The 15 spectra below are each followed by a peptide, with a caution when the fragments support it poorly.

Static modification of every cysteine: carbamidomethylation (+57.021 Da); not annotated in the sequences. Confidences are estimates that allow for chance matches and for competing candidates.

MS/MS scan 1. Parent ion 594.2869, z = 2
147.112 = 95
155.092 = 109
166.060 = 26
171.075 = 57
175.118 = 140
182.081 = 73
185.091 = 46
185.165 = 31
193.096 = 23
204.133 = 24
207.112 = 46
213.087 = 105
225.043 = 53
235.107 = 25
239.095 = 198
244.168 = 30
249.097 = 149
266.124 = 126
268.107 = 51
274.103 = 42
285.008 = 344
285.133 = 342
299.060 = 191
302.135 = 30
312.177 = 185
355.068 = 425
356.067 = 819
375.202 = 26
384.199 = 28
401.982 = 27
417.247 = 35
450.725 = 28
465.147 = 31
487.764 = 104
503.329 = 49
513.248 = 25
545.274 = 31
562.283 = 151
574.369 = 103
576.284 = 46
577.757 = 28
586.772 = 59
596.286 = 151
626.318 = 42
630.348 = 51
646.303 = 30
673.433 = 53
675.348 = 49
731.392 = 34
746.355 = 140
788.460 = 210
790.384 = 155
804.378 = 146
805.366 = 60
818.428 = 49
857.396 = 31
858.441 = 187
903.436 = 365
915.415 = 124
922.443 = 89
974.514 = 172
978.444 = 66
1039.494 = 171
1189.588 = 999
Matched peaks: y8 at 903.436, b2 at 285.133, y7 at 804.378, y1 at 147.112, y4 at 417.247, b3 at 384.199, b4 at 513.248, y2 at 204.133
Suggested sequence: FHVEEEGK[+27.9949]GK (prob. 40%)

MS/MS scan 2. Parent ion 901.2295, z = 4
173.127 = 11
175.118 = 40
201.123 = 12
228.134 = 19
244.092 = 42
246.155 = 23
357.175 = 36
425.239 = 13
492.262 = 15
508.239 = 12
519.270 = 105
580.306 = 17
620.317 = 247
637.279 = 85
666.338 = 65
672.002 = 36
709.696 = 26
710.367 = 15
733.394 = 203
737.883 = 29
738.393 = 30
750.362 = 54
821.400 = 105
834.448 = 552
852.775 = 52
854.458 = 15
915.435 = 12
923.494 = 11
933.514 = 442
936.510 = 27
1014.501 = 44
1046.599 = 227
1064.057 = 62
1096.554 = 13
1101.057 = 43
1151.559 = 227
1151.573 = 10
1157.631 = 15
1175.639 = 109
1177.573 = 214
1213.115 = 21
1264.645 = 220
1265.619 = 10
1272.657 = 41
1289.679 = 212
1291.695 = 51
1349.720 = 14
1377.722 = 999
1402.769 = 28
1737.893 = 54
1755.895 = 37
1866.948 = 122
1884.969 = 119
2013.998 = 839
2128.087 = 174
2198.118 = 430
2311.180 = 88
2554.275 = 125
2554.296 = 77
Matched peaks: y7 at 834.448, y8 at 933.514, y5 at 620.317, y9 at 1046.599, y11 at 1289.679, y6 at 733.394, y10 at 1175.639, y4 at 519.270, b23^3 at 852.775, y23-18^2 at 1291.695, y11-17 at 1272.657, y1 at 175.118, internal-LNE at 357.175, y12 at 1402.769, y2 at 246.155, b19^3 at 710.367, y10-18 at 1157.631, b25^3 at 923.494
Suggested sequence: SGNTFRPE[+14.0157]VHLLPPPSE[+14.0157]ELALNELVTLTCLAR (prob. 10%); SGNTFRPE[+14.0157]VHLLPPPSEE[+14.0157]LALNELVTLTCLAR (prob. 10%); SGNTFRPEVHLLPPPSE[+14.0157]E[+14.0157]LALNELVTLTCLAR (prob. 10%)
The site of the modification is ambiguous.

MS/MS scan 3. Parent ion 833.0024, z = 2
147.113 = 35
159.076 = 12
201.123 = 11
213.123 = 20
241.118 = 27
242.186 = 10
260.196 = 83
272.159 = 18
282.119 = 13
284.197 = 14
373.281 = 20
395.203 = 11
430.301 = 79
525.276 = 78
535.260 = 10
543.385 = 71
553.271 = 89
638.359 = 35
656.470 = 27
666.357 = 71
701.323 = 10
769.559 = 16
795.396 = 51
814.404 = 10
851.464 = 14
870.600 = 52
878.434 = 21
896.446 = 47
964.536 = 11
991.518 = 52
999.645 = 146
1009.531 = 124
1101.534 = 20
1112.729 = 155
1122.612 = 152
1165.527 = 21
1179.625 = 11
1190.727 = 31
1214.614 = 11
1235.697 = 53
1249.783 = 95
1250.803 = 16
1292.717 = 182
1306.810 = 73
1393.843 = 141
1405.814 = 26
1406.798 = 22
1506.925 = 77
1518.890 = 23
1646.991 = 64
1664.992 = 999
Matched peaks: no assignments
Suggested sequence: no reliable match

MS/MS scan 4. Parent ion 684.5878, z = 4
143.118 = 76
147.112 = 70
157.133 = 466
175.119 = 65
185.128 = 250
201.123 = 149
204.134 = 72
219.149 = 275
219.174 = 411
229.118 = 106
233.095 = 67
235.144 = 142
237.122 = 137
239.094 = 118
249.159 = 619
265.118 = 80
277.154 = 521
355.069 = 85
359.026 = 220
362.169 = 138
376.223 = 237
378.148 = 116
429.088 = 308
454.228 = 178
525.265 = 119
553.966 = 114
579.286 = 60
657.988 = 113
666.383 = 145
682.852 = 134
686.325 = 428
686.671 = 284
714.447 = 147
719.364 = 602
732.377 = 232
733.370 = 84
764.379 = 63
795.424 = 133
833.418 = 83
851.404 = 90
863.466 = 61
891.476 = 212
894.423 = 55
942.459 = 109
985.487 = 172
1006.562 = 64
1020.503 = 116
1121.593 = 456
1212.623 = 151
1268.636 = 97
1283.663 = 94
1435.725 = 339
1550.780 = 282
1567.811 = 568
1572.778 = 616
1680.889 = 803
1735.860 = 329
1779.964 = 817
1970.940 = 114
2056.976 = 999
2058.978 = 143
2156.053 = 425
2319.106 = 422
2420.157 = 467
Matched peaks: y19 at 2056.976, y15 at 1572.778, y20^3 at 719.364, y22 at 2420.157, a2 at 157.133, b12^2 at 686.325, y20 at 2156.053, y21 at 2319.106, y14 at 1435.725, y16 at 1735.860, b2 at 185.128, y7 at 732.377, y18^2 at 985.487, y13^2 at 682.852, y1 at 175.119, y16^3 at 579.286
Suggested sequence: AIMTYVSSFYHAFSGAQK[+14.0157]AETAANR (prob. 80%)

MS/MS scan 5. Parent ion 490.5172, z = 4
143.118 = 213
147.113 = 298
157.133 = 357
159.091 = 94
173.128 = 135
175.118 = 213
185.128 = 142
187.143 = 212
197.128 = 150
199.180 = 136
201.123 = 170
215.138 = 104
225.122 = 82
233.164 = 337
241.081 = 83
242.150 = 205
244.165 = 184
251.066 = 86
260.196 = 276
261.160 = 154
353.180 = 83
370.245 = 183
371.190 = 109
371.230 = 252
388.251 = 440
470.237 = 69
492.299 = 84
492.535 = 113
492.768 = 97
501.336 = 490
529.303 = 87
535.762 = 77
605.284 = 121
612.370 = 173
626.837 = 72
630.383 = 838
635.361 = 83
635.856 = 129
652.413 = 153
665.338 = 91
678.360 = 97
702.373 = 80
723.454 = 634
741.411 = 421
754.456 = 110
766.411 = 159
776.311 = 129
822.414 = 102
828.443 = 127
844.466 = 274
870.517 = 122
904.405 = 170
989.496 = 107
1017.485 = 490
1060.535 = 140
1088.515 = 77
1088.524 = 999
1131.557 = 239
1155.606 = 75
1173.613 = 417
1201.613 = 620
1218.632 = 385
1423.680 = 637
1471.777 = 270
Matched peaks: b9 at 1088.524, y5 at 630.383, b10 at 1201.613, y4 at 501.336, y3 at 388.251, y6-17 at 741.411, a10 at 1173.613, a2 at 157.133, y1 at 147.113, y2 at 260.196, y3-17 at 371.230, internal-LQ at 242.150, y3-18 at 370.245, y5-18 at 612.370, y12^2 at 766.411, b2 at 185.128, a9 at 1060.535, b7 at 828.443, internal-ELQ at 371.190, b11^2 at 665.338, internal-ELQ-18 at 353.180, b9-18^2 at 535.762
Suggested sequence: ALKDEEK[+14.0157]MELQEIQLK (prob. 45%); ALK[+14.0157]DEEKMELQEIQLK (prob. 20%); ALKDE[+14.0157]EKMELQEIQLK (prob. 10%); ALKDEE[+14.0157]KMELQEIQLK (prob. 10%)
The site of the modification is ambiguous.

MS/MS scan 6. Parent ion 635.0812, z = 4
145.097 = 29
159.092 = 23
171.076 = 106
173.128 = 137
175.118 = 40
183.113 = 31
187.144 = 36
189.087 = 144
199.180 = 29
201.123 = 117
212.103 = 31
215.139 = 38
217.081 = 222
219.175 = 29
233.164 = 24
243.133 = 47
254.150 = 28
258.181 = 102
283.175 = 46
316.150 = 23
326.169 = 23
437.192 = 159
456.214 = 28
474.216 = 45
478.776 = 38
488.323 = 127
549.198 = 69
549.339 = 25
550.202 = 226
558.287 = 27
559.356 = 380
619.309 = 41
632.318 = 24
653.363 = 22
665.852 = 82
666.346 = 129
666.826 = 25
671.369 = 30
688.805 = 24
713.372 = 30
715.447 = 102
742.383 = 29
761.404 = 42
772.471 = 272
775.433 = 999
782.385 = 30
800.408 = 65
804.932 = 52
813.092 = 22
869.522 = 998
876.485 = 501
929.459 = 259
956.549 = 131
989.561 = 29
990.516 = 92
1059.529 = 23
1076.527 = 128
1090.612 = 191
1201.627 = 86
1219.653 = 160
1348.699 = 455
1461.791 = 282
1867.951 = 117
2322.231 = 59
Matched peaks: y6 at 775.433, y7 at 876.485, y11 at 1348.699, y12 at 1461.791, b8 at 929.459, b2 at 217.081, y9 at 1090.612, y10 at 1219.653, a2 at 189.087, y11-17^2 at 666.346, b9 at 1076.527, y2 at 258.181, y16^2 at 990.516, y11-18^2 at 665.852, b7 at 800.408, y13^2 at 804.932, internal-IE at 243.133, internal-TL at 215.139, internal-TL-28 at 187.144, b6 at 671.369, y8 at 989.561, b5 at 558.287, y4 at 549.339, b3 at 316.150, b6-18 at 653.363
Suggested sequence: TDVNKIEEFLEETLTPEKYPK[+14.0157] (prob. 65%); TDVNKIEEFLEETLTPEK[+14.0157]YPK (prob. 10%)
The site of the modification is ambiguous.

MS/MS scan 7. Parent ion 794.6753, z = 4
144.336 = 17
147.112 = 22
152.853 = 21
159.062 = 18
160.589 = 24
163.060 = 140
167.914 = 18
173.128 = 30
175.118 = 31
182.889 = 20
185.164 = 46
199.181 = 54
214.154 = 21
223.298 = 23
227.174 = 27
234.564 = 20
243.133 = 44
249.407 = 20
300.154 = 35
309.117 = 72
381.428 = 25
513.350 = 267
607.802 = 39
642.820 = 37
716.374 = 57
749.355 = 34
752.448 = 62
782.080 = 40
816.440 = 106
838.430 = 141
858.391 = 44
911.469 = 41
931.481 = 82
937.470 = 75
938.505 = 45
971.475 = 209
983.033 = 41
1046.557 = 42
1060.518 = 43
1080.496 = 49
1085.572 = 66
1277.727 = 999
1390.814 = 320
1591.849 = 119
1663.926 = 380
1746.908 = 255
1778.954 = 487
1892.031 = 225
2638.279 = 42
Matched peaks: y11 at 1277.727, y15 at 1778.954, y14 at 1663.926, y12 at 1390.814, y4 at 513.350, y16 at 1892.031, b10 at 971.475, y13^2 at 752.448, internal-LL-28 at 199.181, internal-LE at 243.133, b9 at 858.391, y18^2 at 1046.557, b13^2 at 642.820, internal-ALD at 300.154, y1 at 175.118, internal-LL at 227.174
Suggested sequence: [+26.0157]-KDGNASGTTLLEALDCILPPTRPTDKPLR (prob. 35%)

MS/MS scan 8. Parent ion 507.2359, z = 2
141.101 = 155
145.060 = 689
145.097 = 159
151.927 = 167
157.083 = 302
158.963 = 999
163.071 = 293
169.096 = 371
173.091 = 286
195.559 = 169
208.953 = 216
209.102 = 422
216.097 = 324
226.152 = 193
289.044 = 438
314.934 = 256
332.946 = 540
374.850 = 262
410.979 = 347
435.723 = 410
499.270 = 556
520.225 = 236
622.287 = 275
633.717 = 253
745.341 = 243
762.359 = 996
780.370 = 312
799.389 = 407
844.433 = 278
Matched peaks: b8-18 at 762.359, y2-18 at 145.060, b2 at 209.102, y3-18 at 216.097, b8 at 780.370, y2 at 163.071, b6 at 622.287
Suggested sequence: AHGQDLGTAGS (prob. 80%)

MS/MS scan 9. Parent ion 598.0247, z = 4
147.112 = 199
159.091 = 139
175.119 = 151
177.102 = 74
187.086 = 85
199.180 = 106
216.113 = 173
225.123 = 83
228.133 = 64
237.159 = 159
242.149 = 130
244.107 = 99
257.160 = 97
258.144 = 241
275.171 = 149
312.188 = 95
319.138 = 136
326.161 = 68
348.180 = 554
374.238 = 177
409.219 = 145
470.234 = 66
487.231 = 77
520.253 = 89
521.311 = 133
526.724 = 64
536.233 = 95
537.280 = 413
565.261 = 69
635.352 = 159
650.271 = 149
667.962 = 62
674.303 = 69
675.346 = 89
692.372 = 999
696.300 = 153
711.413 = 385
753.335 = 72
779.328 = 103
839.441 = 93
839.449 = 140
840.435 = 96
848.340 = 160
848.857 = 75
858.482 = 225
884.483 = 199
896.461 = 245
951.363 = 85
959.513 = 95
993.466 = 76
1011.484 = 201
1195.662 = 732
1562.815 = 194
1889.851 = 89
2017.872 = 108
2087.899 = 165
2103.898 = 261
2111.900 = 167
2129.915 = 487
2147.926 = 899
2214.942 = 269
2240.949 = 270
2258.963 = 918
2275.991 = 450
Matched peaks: y18-17 at 2258.963, y17 at 2147.926, y17-18 at 2129.915, y18 at 2275.991, y4 at 537.280, b18 at 2214.942, b8-17 at 1011.484, y1 at 175.119, y3 at 409.219, b2 at 242.149, y15 at 1889.851, y4-17 at 520.253, b2-17 at 225.123
Suggested sequence: LQEEMLQREEAENTLQSFR with a calcium ion in place of two protons (+37.947 Da); the site is not settled (prob. 40%)

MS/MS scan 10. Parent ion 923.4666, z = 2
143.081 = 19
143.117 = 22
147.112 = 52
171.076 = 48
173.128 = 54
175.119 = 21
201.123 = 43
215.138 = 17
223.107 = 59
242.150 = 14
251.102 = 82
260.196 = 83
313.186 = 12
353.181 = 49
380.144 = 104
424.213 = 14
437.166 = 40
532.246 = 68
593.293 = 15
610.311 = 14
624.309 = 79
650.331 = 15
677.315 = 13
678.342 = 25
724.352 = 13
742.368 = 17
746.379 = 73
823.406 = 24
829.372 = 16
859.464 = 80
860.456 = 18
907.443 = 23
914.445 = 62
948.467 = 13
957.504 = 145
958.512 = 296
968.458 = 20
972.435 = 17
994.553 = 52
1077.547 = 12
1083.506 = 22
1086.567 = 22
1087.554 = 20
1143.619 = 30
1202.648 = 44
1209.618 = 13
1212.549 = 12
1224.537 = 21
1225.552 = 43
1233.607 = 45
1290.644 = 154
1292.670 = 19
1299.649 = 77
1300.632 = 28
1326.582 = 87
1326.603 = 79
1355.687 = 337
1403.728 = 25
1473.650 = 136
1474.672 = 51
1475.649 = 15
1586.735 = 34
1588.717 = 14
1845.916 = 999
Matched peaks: parent at 1845.916, b12 at 1473.650, b11 at 1326.582, y2 at 260.196, a2 at 173.128, y1 at 147.112, b2 at 201.123, b13 at 1586.735, b6 at 678.342, y13^2 at 823.406, b9 at 1083.506, y7-18 at 860.456, b10 at 1212.549
Suggested sequence: SIYGEKFE[+14.0157]DENFILK (prob. 65%); SIYGEK[+14.0157]FEDENFILK (prob. 20%)
The site of the modification is ambiguous.

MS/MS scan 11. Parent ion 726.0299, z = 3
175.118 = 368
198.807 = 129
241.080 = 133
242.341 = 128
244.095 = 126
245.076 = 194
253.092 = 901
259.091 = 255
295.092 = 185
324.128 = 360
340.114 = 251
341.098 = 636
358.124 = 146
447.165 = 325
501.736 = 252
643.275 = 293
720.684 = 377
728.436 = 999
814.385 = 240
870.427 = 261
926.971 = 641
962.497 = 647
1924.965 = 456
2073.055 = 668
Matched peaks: b2 at 253.092, y16^2 at 962.497, y15^2 at 926.971, y1 at 175.118, b3 at 324.128, y14^2 at 870.427
Suggested sequence: DHALLEEQSK[+14.0157]QQSNEHLR (prob. 20%); DHALLE[+14.0157]EQSKQQSNEHLR (prob. 5%); DHALLEE[+14.0157]QSKQQSNEHLR (prob. 5%); DHALLEEQSKQQSNE[+14.0157]HLR (prob. 5%)
The site of the modification is ambiguous.

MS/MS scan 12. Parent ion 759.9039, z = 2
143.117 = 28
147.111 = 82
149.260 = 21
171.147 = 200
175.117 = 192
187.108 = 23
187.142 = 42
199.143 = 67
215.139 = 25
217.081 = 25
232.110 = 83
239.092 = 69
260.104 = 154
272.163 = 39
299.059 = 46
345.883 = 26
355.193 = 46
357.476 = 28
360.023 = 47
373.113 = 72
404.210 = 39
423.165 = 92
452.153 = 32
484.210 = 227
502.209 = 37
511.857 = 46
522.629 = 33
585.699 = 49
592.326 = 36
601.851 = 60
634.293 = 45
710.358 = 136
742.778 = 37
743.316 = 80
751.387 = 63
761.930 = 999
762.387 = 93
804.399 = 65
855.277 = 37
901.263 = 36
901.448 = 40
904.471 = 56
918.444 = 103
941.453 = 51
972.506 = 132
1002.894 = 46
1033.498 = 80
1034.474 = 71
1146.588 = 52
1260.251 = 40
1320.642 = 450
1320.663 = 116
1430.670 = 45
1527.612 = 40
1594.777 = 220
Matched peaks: a2 at 171.147, y13^2 at 710.358, y12 at 1320.663, y1 at 147.111, y9 at 1033.498, b2 at 199.143, parent-17^2 at 751.387, y8 at 904.471, y10 at 1146.588, b4-18 at 355.193, y6 at 634.293, y4 at 404.210
Suggested sequence: VVSSIEQK[+14.0157]TEGAEK (prob. 60%); VVSSIE[+14.0157]QKTEGAEK (prob. 20%)
The site of the modification is ambiguous.

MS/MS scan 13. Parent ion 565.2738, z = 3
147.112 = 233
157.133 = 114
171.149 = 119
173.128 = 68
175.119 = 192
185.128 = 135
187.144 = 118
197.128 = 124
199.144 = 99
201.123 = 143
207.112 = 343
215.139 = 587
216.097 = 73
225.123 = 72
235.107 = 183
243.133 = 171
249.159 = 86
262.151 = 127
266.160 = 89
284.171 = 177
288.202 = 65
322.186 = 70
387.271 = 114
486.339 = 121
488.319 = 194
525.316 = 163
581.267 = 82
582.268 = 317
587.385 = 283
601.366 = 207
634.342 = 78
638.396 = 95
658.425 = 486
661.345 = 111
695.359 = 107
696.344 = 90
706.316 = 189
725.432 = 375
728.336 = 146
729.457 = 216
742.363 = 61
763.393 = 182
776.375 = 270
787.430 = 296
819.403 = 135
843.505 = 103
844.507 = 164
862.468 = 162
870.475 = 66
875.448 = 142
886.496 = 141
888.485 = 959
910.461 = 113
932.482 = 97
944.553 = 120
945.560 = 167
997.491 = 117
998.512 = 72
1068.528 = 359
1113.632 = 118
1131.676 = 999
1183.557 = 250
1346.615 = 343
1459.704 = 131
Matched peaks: y9 at 1068.528, a2 at 207.112, y11 at 1346.615, y10 at 1183.557, y1 at 175.119, b2 at 235.107, y6 at 763.393, y12 at 1459.704, y2 at 262.151, y8 at 997.491, y7 at 910.461
Suggested sequence: YALYDASFETK[+14.0157]ESR (prob. 70%); YALYDASFETKE[+14.0157]SR (prob. 15%)
The site of the modification is ambiguous.

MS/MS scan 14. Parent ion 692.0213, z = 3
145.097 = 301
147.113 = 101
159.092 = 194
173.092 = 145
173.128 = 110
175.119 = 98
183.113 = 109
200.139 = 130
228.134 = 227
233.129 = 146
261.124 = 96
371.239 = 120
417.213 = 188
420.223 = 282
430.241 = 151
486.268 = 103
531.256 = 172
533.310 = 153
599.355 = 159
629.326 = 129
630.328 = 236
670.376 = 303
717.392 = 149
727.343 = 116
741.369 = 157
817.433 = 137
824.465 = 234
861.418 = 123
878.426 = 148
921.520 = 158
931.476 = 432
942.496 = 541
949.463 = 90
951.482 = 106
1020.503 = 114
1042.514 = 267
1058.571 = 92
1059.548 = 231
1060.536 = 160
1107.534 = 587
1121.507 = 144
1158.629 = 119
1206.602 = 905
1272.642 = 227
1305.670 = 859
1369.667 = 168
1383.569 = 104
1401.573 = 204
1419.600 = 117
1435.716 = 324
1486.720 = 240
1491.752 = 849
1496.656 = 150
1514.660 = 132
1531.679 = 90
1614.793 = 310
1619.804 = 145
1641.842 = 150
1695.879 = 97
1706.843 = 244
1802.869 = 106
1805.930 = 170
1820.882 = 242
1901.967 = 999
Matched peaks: y15 at 1901.967, y15-18^2 at 942.496, y7 at 931.476, y5 at 670.376, a2 at 145.097, y3 at 420.223, y8-17 at 1042.514, internal-PYK[+27.9949]NV at 630.328, y8 at 1059.548, y10 at 1272.642, Imm-W at 159.092, internal-PYK[+27.9949] at 417.213, internal-PYK[+27.9949]N at 531.256, y4 at 533.310, y13 at 1641.842, b2 at 173.092, y6 at 817.433, b11^2 at 629.326, y15^2 at 951.482, y1 at 147.113
Suggested sequence: TAPYK[+27.9949]NVNVQNFHISWK (prob. 90%)
Intensity explained: 36%

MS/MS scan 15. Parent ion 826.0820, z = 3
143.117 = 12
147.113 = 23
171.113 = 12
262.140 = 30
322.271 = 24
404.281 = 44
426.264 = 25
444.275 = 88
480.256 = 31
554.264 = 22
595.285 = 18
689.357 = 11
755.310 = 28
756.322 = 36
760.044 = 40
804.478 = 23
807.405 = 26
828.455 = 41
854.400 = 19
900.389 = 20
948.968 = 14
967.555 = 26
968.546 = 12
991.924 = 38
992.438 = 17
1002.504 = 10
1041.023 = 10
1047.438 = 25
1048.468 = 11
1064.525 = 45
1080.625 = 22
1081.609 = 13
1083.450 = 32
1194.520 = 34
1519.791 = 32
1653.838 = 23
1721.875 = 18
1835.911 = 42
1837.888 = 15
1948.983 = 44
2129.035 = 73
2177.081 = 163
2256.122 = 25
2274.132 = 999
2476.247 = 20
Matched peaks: y20 at 2274.132, y19 at 2177.081, y17 at 1948.983, y16 at 1835.911, y2 at 262.140, y8 at 967.555, y20-18 at 2256.122, y7 at 804.478, y1 at 147.113, y9 at 1080.625, internal-PPMLD at 554.264
Suggested sequence: TTPPMLDSDGSFFLYSK[+14.0157]LTVDK (prob. 35%)

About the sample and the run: The sample derives from Homo sapiens. FFPE kidney sections on PEN slides, deparaffinized; glomeruli laser-microdissected; proteins extracted by heating at 98°C in Tris/zwittergent, reduced with TCEP, alkylated with iodoacetamide, digested with trypsin/LysC; label-free LC-MS/MS on Q Exactive. Protein cleavage by trypsin. Acquired on Q Exactive.